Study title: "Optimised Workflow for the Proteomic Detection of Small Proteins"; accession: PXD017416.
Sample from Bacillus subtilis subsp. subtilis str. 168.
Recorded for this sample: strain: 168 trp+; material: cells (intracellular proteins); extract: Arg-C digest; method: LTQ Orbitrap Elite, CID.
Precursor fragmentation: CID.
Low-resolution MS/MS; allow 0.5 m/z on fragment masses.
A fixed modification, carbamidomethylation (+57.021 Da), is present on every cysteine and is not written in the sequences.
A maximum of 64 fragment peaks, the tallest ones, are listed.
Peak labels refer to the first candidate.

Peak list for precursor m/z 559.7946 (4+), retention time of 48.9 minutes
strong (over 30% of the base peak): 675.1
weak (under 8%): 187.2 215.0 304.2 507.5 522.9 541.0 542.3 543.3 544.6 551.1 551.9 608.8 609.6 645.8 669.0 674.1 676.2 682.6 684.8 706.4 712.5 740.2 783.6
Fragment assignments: 682.6 = y11(2+), 675.1 = y18(3+), 215.0 = b2 +TL, 187.2 = a2
Top candidate: TLSAKGISDFNSILKDIEER (confidence 90%)